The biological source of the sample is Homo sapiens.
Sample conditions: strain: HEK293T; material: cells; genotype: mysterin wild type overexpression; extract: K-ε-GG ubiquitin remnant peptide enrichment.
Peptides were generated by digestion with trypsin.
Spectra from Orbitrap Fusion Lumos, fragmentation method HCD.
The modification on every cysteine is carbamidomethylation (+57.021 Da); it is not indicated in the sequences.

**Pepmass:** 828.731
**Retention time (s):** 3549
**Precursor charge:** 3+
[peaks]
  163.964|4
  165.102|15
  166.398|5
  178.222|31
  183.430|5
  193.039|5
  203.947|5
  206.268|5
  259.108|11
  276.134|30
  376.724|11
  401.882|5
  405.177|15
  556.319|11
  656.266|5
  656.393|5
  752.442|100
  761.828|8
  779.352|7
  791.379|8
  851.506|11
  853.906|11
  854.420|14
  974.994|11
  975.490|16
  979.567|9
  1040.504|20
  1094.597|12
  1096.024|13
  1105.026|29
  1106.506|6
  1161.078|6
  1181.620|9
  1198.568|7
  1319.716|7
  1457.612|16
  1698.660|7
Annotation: 752.442 (y7); 276.134 (b2); 1105.026 (y18++); 1040.504 (y17++); 975.490 (y16++ M+1); 405.177 (b3); 1096.024 (y18-H2O++); 1094.597 (y10); 851.506 (y8); 974.994 (y16++); 376.724 (y7++); 556.319 (y5); 259.108 (b2-NH3); 853.906 (y15++); 1181.620 (y11); 979.567 (y9)
Call: FQEMK[+114.0429]MQEHSDQVPVGNIPR
ID confidence: very high
Not ruled out: nothing close
Chemical formula: C105H166N32O34S2
Calculated mass: 2483.1686 Da
Matched intensity: 64%
Bond coverage: 10 of 19
Protein's organism: Homo sapiens
Observed mass: 2483.171 Da